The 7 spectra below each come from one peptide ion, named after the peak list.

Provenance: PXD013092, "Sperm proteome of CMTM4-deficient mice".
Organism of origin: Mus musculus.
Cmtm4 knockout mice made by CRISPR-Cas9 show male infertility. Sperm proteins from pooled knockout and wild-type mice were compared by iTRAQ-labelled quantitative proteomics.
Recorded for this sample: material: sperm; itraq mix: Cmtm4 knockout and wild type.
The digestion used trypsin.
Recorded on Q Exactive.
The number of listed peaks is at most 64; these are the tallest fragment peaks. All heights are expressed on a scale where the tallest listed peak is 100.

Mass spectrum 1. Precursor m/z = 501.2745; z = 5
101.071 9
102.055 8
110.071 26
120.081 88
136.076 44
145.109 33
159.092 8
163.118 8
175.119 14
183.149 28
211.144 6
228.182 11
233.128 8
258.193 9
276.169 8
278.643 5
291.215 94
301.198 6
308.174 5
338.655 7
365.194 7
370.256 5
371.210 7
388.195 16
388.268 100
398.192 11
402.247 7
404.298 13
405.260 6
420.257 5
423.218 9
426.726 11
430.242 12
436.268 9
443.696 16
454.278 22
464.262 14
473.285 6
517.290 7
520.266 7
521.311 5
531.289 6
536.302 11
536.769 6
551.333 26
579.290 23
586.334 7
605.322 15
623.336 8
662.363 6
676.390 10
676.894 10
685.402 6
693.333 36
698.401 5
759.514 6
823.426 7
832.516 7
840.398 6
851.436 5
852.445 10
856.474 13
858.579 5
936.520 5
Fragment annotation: {"y1 +K[iTRAQ4plex]": 291.215, "y2 +P": 388.268, "y6": 832.516, "y9^2 +SC[Carbamidomethyl]K[iTRAQ4plex]": 676.390, "y11^3 +PI": 521.311, "b1 +[iTRAQ4plex]-Y": 308.174, "b2 +G": 365.194, "b3 +V": 464.262, "b4 +D": 579.290, "b5 +N": 693.333, "b6 +F": 840.398, "y2-H2O": 370.256, "a3": 436.268, "int. PI-CO": 183.149, "int. PI": 211.144, "int. SC[Carbamidomethyl]K[iTRAQ4plex]": 520.266, "Imm-H": 110.071, "Imm-F": 120.081, "Imm-Y": 136.076, "intact tag": 145.109, "y9^2 13C": 676.894}
What it could be:
1. [iTRAQ4plex]-YGVDNFTPISC[Carbamidomethyl]K[iTRAQ4plex]PPHLPK[iTRAQ4plex] (0.99)

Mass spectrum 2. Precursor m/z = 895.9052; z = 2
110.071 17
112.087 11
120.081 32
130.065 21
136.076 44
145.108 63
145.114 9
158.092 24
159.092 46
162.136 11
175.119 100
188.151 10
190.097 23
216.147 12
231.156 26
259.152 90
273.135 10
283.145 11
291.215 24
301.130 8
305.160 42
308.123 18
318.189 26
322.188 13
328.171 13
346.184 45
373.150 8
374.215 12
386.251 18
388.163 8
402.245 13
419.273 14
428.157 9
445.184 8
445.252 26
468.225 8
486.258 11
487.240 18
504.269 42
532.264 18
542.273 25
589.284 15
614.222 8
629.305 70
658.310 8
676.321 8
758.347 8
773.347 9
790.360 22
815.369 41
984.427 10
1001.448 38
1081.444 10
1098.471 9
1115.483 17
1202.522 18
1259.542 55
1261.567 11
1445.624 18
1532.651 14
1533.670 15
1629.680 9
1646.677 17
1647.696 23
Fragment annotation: {"y1 +R": 175.119, "y2 +F": 322.188, "y4 +GY": 542.273, "y5 +S": 629.305, "y6 +E": 758.347, "y7 +G": 815.369, "y8 +W": 1001.448, "y9 +N": 1115.483, "y10 +S": 1202.522, "y11 +G": 1259.542, "y12 +W": 1445.624, "y13 +S": 1532.651, "b1 +[iTRAQ4plex]-N": 259.152, "b2 +S": 346.184, "b3 +W": 532.264, "b4 +G": 589.284, "b5 +S": 676.321, "b6 +N": 790.360, "y1-NH3": 158.092, "y2-NH3": 305.160, "y3-NH3": 468.225, "y8-NH3": 984.427, "y9-NH3": 1098.471, "b2-H2O": 328.171, "b5-H2O": 658.310, "a1": 231.156, "a2": 318.189, "a3": 504.269, "int. NW-CO": 273.135, "int. NW": 301.130, "int. SGY": 308.123, "int. WGE": 373.150, "int. SNW": 388.163, "int. WGSN": 445.184, "Imm-R-NH3": 112.087, "Imm-F": 120.081, "Imm-Y": 136.076, "Imm-W": 159.092, "intact tag": 145.108}
What it could be:
1. [iTRAQ4plex]-NSWGSNWGESGYFR (0.99)

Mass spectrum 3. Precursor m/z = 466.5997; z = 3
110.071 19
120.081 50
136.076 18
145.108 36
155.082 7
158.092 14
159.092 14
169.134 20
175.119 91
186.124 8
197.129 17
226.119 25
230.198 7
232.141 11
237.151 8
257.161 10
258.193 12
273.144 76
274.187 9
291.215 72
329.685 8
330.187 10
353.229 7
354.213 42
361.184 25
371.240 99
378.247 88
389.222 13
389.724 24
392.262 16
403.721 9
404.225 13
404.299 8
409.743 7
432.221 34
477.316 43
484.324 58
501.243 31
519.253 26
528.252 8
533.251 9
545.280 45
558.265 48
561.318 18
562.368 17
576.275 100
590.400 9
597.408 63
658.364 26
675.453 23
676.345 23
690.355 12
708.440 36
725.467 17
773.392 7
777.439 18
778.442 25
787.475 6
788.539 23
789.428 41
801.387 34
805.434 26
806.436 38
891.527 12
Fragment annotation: {"y1 +R": 175.119, "y2 +V": 274.187, "y3 +P": 371.240, "y3^2": 186.124, "y4 +L": 484.324, "y5 +L": 597.408, "y6 +Q": 725.467, "b1 +[iTRAQ4plex]-S": 232.141, "b2 +E": 361.184, "b3 +A": 432.221, "b4 +S": 519.253, "b5 +G": 576.275, "b7 +PQ": 801.387, "y1-NH3": 158.092, "y2-NH3": 257.161, "y3-H2O": 353.229, "y3-NH3": 354.213, "y6-NH3": 708.440, "b4-H2O": 501.243, "b5-H2O": 558.265, "a3": 404.225, "a7": 773.392, "int. GP": 155.082, "int. PV-CO": 169.134, "int. PV": 197.129, "int. PQ": 226.119, "intact tag": 145.108}
What it could be:
1. [iTRAQ4plex]-SEASGPQLLPVR (0.99)

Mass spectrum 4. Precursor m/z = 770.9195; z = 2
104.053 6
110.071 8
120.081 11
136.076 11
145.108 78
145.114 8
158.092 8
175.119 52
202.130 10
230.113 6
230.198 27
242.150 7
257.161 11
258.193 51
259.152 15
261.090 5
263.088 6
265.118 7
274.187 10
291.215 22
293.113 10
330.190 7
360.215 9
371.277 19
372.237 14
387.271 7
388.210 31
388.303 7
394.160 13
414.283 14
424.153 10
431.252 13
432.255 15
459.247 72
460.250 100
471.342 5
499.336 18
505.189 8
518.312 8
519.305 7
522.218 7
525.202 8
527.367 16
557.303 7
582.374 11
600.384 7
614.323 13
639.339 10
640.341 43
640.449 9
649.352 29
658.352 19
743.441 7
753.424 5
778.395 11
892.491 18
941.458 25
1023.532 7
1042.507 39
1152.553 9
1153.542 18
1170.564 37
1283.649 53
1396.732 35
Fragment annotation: {"y1 +R": 175.119, "y2 +V": 274.187, "y3 +I": 387.271, "y4 +M": 518.312, "y5 +M": 649.352, "y6 +E": 778.395, "y7 +Y": 941.458, "y8 +T": 1042.507, "y9 +Q": 1170.564, "y10 +I": 1283.649, "b1 +[iTRAQ4plex]-I": 258.193, "b2 +I": 371.277, "b3 +Q": 499.336, "b4 +T": 600.384, "b6 +YE": 892.491, "b7 +M": 1023.532, "y1-NH3": 158.092, "y2-NH3": 257.161, "y9-H2O": 1152.553, "y9-NH3": 1153.542, "b4-H2O": 582.374, "a1": 230.198, "a3": 471.342, "int. QT": 230.113, "int. IQ": 242.150, "int. EM": 261.090, "int. MM": 263.088, "int. TY": 265.118, "int. YE": 293.113, "int. TYE": 394.160, "int. YEM": 424.153, "int. QTYE": 522.218, "int. TYEM": 525.202, "Imm-M": 104.053, "Imm-Y": 136.076, "intact tag": 145.108}
What it could be:
1. [iTRAQ4plex]-IIQTYEMMIVR (0.99)

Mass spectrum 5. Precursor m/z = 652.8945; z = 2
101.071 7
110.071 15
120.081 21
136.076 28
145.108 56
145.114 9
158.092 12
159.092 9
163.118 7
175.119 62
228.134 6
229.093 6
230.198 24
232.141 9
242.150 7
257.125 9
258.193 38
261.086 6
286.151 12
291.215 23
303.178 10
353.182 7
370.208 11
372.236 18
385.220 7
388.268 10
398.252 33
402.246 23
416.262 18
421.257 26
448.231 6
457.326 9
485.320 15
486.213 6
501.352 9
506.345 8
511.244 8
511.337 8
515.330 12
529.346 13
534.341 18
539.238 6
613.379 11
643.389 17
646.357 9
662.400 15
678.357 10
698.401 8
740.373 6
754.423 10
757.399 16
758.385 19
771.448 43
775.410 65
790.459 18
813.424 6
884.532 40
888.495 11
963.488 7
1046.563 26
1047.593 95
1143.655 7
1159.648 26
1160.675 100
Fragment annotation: {"y1 +R": 175.119, "y2 +Q": 303.178, "y3 +V": 402.246, "y4 +I": 515.330, "y5 +Q": 643.389, "y6 +Q": 771.448, "y7 +I": 884.532, "y8 +Y": 1047.593, "b1 +[iTRAQ4plex]-L": 258.193, "b2 +Y": 421.257, "b3 +I": 534.341, "b4 +Q": 662.400, "b5 +Q": 790.459, "y1-NH3": 158.092, "y2-NH3": 286.151, "y3-NH3": 385.220, "y6-NH3": 754.423, "a1": 230.198, "a3": 506.345, "int. VQ": 228.134, "int. IQ": 242.150, "int. QQ": 257.125, "int. IQQ": 370.208, "Imm-Q": 101.071, "Imm-Y": 136.076, "intact tag": 145.108}
What it could be:
1. [iTRAQ4plex]-LYIQQIVQR (0.99)

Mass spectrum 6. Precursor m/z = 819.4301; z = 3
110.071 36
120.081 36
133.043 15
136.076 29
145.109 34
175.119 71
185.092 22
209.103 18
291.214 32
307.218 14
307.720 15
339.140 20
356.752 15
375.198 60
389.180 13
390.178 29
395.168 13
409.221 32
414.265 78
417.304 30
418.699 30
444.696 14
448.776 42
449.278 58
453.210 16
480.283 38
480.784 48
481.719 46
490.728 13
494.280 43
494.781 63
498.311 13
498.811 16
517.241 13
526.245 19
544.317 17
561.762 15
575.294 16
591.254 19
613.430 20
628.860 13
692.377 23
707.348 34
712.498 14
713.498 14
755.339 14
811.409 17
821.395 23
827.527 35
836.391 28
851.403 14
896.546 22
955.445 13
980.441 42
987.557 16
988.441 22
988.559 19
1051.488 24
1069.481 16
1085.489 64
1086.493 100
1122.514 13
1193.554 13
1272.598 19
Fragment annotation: {"y1 +R": 175.119, "y3 +AE": 375.198, "y8": 988.441, "y9 +P": 1085.489, "b1 +[iTRAQ4plex]-K[iTRAQ4plex]": 417.304, "b3 +PV": 613.430, "b3^2": 307.218, "b4 +V": 712.498, "b4^2": 356.752, "b5 +D": 827.527, "b5^2": 414.265, "b6 +C[Carbamidomethyl]": 987.557, "b6^2": 494.280, "Imm-F": 120.081, "Imm-C(cam)": 133.043, "Imm-Y": 136.076, "intact tag": 145.109, "b6 13C": 988.559}
What it could be:
1. [iTRAQ4plex]-K[iTRAQ4plex]PVVDC[Carbamidomethyl]VVSVPSFYTDAER (0.99)

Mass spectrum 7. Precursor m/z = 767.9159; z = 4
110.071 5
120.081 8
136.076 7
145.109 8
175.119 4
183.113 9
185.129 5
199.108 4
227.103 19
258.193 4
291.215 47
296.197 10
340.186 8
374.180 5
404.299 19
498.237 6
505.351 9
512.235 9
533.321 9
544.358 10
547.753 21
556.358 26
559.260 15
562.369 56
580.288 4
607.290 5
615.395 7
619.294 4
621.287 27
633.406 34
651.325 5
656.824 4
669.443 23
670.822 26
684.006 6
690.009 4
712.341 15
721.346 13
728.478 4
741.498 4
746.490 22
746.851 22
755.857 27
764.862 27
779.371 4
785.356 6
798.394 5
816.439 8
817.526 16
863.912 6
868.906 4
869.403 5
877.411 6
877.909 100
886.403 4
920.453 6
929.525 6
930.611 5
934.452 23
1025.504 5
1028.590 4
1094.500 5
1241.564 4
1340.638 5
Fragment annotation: {"y1 +K[iTRAQ4plex]": 291.215, "y2 +L": 404.299, "y3 +T": 505.351, "y4 +G": 562.369, "y5 +A": 633.406, "y6 +I": 746.490, "y7 +A": 817.526, "y8 +L": 930.611, "b2 +[iTRAQ4plex]-ND": 374.180, "b4 +AN": 559.260, "b6 +PE": 785.356, "b7 +T": 886.403, "b8^2 +H": 512.235, "b9 +A": 1094.500, "b9^2": 547.753, "b10 +F": 1241.564, "b10^2": 621.287, "b11 +V": 1340.638, "b11^2": 670.822, "b12^2 +T": 721.346, "b13^2 +S": 764.862, "b15^2 +PE": 877.909, "b16^2 +I": 934.452, "y4-H2O": 544.358, "y5-H2O": 615.395, "y6-H2O": 728.478, "b12-H2O^2": 712.341, "b13-H2O^2": 755.857, "b15-H2O^2": 868.906, "b15-NH3^2": 869.403, "b18-H2O^2": 1025.504, "int. AL": 185.129, "int. PE-CO": 199.108, "int. PE": 227.103, "int. PEI": 340.186, "Imm-H": 110.071, "Imm-F": 120.081, "intact tag": 145.109}
What it could be:
1. [iTRAQ4plex]-NDANPETHAFVTSPEIVTALAIAGTLK[iTRAQ4plex] (0.99)